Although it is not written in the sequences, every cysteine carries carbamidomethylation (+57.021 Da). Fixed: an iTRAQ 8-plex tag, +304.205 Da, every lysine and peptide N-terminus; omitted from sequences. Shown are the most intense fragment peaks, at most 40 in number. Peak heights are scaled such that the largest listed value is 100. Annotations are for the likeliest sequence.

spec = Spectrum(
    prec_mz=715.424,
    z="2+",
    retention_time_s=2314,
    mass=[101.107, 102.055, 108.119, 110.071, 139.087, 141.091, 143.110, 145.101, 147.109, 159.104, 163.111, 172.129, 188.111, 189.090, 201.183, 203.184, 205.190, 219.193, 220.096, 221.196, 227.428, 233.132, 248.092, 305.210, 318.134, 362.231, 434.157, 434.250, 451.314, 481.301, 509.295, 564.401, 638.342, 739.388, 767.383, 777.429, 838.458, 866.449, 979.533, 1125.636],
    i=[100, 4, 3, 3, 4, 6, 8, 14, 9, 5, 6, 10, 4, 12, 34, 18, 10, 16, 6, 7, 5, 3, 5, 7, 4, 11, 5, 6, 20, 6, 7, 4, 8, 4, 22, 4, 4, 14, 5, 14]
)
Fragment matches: {"451.314": "y1", "564.401": "y2", "362.231": "b1", "509.295": "b2", "638.342": "b3", "767.383": "b4", "866.449": "b5", "979.533": "b6", "481.301": "a2", "739.388": "a4", "838.458": "a5", "102.055": "Imm-E", "305.210": "cleaved tag"}
Putative peptide: GFEEVIK, 0.99
Modifications: only the fixed ones
Matched intensity: 26%
Backbone bonds with an ion: 6 of 6
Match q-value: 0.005
Source protein: Mitochondrial import receptor subunit TOM70 (TOMM70, A0A452F632)
Position in protein: 465-471
Species: Capra hircus
Precursor neutral mass: 1428.833 Da

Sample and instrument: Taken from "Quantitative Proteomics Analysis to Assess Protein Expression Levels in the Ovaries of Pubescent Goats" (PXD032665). Sample from Capra hircus. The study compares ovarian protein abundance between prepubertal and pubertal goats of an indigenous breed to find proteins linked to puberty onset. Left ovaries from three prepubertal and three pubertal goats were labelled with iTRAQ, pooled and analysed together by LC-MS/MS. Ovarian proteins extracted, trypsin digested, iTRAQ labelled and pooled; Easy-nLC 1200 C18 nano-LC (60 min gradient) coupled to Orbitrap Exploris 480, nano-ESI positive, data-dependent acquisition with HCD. Experimental condition: strain: Anhui white goat; material: ovary; itraq mix: prepubertal and pubertal ovaries. Peptides were produced with trypsin as the protease.